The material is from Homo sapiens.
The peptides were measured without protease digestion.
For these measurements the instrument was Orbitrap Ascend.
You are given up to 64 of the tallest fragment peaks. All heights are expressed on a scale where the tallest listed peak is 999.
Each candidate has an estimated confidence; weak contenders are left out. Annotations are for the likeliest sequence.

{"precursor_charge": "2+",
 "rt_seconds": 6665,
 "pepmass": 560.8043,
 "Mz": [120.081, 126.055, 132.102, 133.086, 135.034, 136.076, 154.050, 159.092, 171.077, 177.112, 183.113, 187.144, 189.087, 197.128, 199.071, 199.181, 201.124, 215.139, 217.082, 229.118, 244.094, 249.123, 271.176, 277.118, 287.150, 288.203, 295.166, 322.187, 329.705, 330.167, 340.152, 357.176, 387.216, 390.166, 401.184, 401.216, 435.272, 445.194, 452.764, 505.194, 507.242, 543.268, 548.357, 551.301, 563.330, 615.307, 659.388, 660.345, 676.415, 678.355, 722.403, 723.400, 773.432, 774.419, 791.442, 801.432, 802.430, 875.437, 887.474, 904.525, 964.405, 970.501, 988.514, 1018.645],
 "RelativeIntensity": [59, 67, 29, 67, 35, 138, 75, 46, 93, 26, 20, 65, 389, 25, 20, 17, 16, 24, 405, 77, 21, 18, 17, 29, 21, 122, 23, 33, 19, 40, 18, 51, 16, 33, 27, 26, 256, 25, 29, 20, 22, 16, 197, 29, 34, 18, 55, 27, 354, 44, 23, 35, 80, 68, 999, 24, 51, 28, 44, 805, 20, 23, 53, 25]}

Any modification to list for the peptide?
Negative.

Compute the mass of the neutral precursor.
Using (m/z − 1.00728) × 2, the mass is 1119.594 Da.

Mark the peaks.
{"132.102": "y1 +I", "288.203": "y2 +R", "435.272": "y3 +F", "548.357": "y4 +L", "676.415": "y5 +Q", "791.442": "y6 +D", "904.525": "y7 +I", "452.764": "y7++", "217.082": "b2 +SE", "330.167": "b3 +I", "445.194": "b4 +D", "271.176": "y2-NH3", "659.388": "y5-NH3", "773.432": "y6-H2O", "774.419": "y6-NH3", "387.216": "y6-H2O++", "199.071": "b2-H2O", "189.087": "a2", "201.124": "internal-ID-CO", "229.118": "internal-ID", "244.094": "internal-DQ", "357.176": "internal-IDQ", "120.081": "immonium F"}

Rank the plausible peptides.
SEIDQLFRI - near certain

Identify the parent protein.
Cyclin-dependent kinase 2 (CDK2, P24941), residues 207 to 215 (shared; other genes: 2).

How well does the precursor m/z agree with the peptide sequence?
Theory gives m/z 560.8035; the error is then +1.4 ppm.